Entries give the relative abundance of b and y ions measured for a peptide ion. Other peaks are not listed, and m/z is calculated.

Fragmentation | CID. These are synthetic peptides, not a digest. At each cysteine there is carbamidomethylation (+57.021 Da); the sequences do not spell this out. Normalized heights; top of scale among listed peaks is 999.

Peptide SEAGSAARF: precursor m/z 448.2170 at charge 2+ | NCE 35
166.09 / 50 <y1>
217.08 / 539 <b2>
288.12 / 170 <b3>
322.19 / 50 <y2>
340.18 / 40 <y7 2+>
345.14 / 50 <b4>
365.68 / 130 <b8 2+>
393.22 / 160 <y3>
432.17 / 60 <b5>
464.26 / 190 <y4>
503.21 / 50 <b6>
551.29 / 130 <y5>
574.25 / 20 <b7>
608.32 / 360 <y6>
679.35 / 999 <y7>
730.35 / 110 <b8>

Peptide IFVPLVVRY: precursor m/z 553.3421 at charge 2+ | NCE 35
261.16 / 440 <b2>
338.18 / 20 <y2>
360.23 / 340 <b3>
373.73 / 90 <y6 2+>
423.27 / 220 <y7 2+>
437.25 / 30 <y3>
462.81 / 60 <b8 2+>
496.80 / 30 <y8 2+>
536.32 / 30 <y4>
669.43 / 30 <b6>
746.46 / 999 <y6>
768.50 / 20 <b7>
845.52 / 200 <y7>
924.60 / 20 <b8>

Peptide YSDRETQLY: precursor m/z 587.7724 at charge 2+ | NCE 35
182.08 / 100 <y1>
251.10 / 20 <b2>
295.17 / 220 <y2>
405.21 / 30 <y6 2+>
423.22 / 50 <y3>
440.69 / 140 <b7 2+>
497.24 / 999 <b8 2+>
506.24 / 20 <y8 2+>
522.23 / 50 <b4>
524.27 / 20 <y4>
651.27 / 50 <b5>
752.32 / 90 <b6>
809.42 / 20 <y6>
880.38 / 509 <b7>
924.44 / 60 <y7>
993.46 / 360 <b8>
1011.47 / 20 <y8>

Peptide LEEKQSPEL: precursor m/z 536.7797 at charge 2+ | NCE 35
243.13 / 509 <b2>
261.14 / 10 <y2>
358.20 / 559 <y3>
372.18 / 100 <b3>
406.71 / 70 <b7 2+>
415.72 / 30 <y7 2+>
445.23 / 170 <y4>
471.23 / 839 <b8 2+>
480.24 / 120 <y8 2+>
500.27 / 50 <b4>
573.29 / 30 <y5>
628.33 / 170 <b5>
701.38 / 160 <y6>
715.36 / 549 <b6>
812.41 / 130 <b7>
830.43 / 999 <y7>
941.46 / 140 <b8>
959.47 / 70 <y8>

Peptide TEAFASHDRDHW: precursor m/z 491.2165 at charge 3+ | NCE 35
231.10 / 100 <b2>
302.13 / 20 <b3>
476.70 / 20 <y7 2+>
512.22 / 60 <y8 2+>
585.76 / 170 <y9 2+>
613.28 / 40 <y4>
621.28 / 999 <y10 2+>
634.28 / 60 <b11 2+>
685.80 / 30 <y11 2+>

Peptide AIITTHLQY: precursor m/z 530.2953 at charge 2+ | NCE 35
182.08 / 380 <y1>
185.13 / 200 <b2>
298.21 / 120 <b3>
310.14 / 70 <y2>
381.69 / 20 <y6 2+>
399.26 / 70 <b4>
423.22 / 40 <y3>
438.23 / 380 <y7 2+>
439.76 / 470 <b8 2+>
494.78 / 10 <y8 2+>
500.31 / 20 <b5>
560.28 / 40 <y4>
637.37 / 60 <b6>
661.33 / 110 <y5>
750.45 / 160 <b7>
762.38 / 440 <y6>
875.46 / 609 <y7>
878.51 / 999 <b8>

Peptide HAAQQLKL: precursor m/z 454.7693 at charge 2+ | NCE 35
209.10 / 250 <b2>
260.20 / 210 <y2>
268.63 / 40 <b5 2+>
280.14 / 30 <b3>
325.17 / 20 <b6 2+>
373.28 / 50 <y3>
389.22 / 30 <b7 2+>
408.20 / 60 <b4>
501.34 / 20 <y4>
536.26 / 260 <b5>
629.40 / 40 <y5>
649.34 / 999 <b6>
700.44 / 350 <y6>
771.47 / 190 <y7>
777.44 / 60 <b7>

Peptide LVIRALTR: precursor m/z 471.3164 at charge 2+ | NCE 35
175.12 / 789 <y1>
213.16 / 579 <b2>
276.17 / 210 <y2>
308.70 / 131 <y5 2+>
326.24 / 53 <b3>
365.24 / 315 <y6 2+>
384.26 / 105 <b7 2+>
389.25 / 237 <y3>
414.77 / 263 <y7 2+>
460.29 / 999 <y4>
482.34 / 289 <b4>
553.38 / 184 <b5>
616.39 / 79 <y5>
666.47 / 552 <b6>
729.47 / 105 <y6>
767.51 / 920 <b7>

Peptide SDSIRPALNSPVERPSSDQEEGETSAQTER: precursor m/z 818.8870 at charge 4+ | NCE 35
304.16 / 70 <y2>
396.70 / 70 <y7 2+>
405.21 / 240 <y3>
477.75 / 40 <b9 2+>
489.73 / 40 <y9 2+>
521.27 / 160 <b10 2+>
533.27 / 340 <y4>
554.25 / 40 <y10 2+>
559.28 / 40 <b5>
569.80 / 30 <b11 2+>
604.30 / 619 <y5>
619.33 / 70 <b12 2+>
656.34 / 30 <b6>
679.30 / 30 <y18 3+>
683.85 / 100 <b13 2+>
691.34 / 569 <y6>
712.32 / 20 <y19 3+>
722.69 / 310 <b20 3+>
727.37 / 20 <b7>
740.31 / 20 <y13 2+>
744.67 / 130 <y20 3+>
761.90 / 400 <b14 2+>
765.70 / 390 <b21 3+>
773.68 / 40 <y21 3+>
783.83 / 30 <y14 2+>
784.71 / 220 <b22 3+>
792.38 / 509 <y7>
810.43 / 999 <b15 2+>
811.70 / 50 <y22 3+>
827.72 / 170 <b23 3+>
840.46 / 50 <b8>
849.39 / 80 <y23 3+>
853.94 / 50 <b16 2+>
861.40 / 969 <b24 3+>
873.07 / 100 <y24 3+>
875.87 / 40 <y16 2+>
890.41 / 340 <b25 3+>
897.46 / 70 <b17 2+>
921.43 / 120 <y8>
954.50 / 180 <b9>
956.78 / 500 <b27 3+>
978.45 / 280 <y9>
1018.44 / 30 <y18 2+>
1019.00 / 310 <b19 2+>
1024.16 / 50 <y28 3+>
1041.53 / 140 <b10>
1067.98 / 20 <y19 2+>
1083.52 / 460 <b20 2+>
1107.49 / 160 <y10>
1116.50 / 130 <y20 2+>
1138.59 / 20 <b11>
1148.05 / 539 <b21 2+>
1176.56 / 190 <b22 2+>
1236.53 / 20 <y11>
1237.65 / 30 <b12>
1241.08 / 300 <b23 2+>
1291.60 / 40 <b24 2+>
1366.70 / 10 <b13>

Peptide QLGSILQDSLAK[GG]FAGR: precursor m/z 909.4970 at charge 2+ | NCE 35
299.17 / 10 <b3>
303.18 / 160 <y3>
386.20 / 30 <b4>
450.25 / 999 <y4>
482.27 / 390 <y8 2+>
499.29 / 80 <b5>
539.79 / 20 <y9 2+>
603.81 / 40 <y10 2+>
612.37 / 60 <b6>
660.36 / 180 <y11 2+>
684.88 / 20 <b12 2+>
692.38 / 699 <y5>
716.90 / 100 <y12 2+>
740.43 / 80 <b7>
758.41 / 40 <b13 2+>
760.41 / 140 <y13 2+>
763.42 / 569 <y6>
788.93 / 559 <y14 2+>
793.93 / 10 <b14 2+>
822.44 / 20 <b15 2+>
845.47 / 230 <y15 2+>
855.46 / 270 <b8>
876.51 / 200 <y7>
963.54 / 699 <y8>
1055.57 / 60 <b10>
1078.56 / 689 <y9>
1126.61 / 80 <b11>
1206.62 / 839 <y10>
1319.71 / 649 <y11>
1368.75 / 170 <b12>
1432.79 / 80 <y12>
1515.82 / 90 <b13>
1519.82 / 10 <y13>
1576.84 / 110 <y14>
1586.85 / 70 <b14>
1643.88 / 20 <b15>

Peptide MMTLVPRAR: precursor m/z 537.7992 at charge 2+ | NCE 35
175.12 / 80 <y1>
246.16 / 60 <y2>
250.16 / 60 <y4 2+>
263.09 / 130 <b2>
299.69 / 100 <y5 2+>
356.23 / 90 <y6 2+>
364.14 / 270 <b3>
402.26 / 50 <y3>
406.76 / 360 <y7 2+>
415.22 / 10 <b7 2+>
450.74 / 40 <b8 2+>
472.28 / 270 <y8 2+>
477.22 / 110 <b4>
499.31 / 999 <y4>
576.29 / 60 <b5>
598.38 / 270 <y5>
673.34 / 20 <b6>
711.46 / 170 <y6>
812.51 / 250 <y7>
829.44 / 70 <b7>
900.48 / 180 <b8>
943.55 / 30 <y8>

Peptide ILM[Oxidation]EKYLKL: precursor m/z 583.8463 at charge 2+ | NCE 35
227.18 / 154 <b2>
260.20 / 169 <y2>
373.28 / 77 <y3>
374.21 / 108 <b3>
454.25 / 15 <b7 2+>
470.76 / 599 <y7 2+>
503.25 / 77 <b4>
518.30 / 384 <b8 2+>
527.30 / 999 <y8 2+>
536.34 / 123 <y4>
631.35 / 46 <b5>
664.44 / 108 <y5>
793.48 / 184 <y6>
794.41 / 184 <b6>
907.50 / 692 <b7>
940.52 / 323 <y7>
1035.59 / 31 <b8>
1053.60 / 31 <y8>

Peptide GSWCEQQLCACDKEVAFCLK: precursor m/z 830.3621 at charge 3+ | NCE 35
284.15 / 21 <y4 2+>
331.14 / 21 <b3>
420.23 / 21 <y3>
491.17 / 41 <b4>
497.77 / 21 <y8 2+>
555.29 / 41 <y9 2+>
567.30 / 72 <y4>
620.21 / 51 <b5>
635.30 / 175 <y10 2+>
638.33 / 134 <y5>
670.82 / 278 <y11 2+>
737.40 / 82 <y6>
748.27 / 51 <b6>
750.84 / 587 <y12 2+>
807.38 / 391 <y13 2+>
812.32 / 350 <b13 2+>
866.44 / 21 <y7>
871.41 / 288 <y14 2+>
876.33 / 82 <b7>
876.84 / 72 <b14 2+>
926.38 / 165 <b15 2+>
935.44 / 391 <y15 2+>
961.90 / 51 <b16 2+>
989.41 / 93 <b8>
999.96 / 597 <y16 2+>
1035.43 / 31 <b17 2+>
1079.97 / 999 <y17 2+>
1115.44 / 21 <b18 2+>
1149.45 / 51 <b9>
1173.01 / 113 <y18 2+>
1220.48 / 31 <b10>
1495.54 / 10 <b12>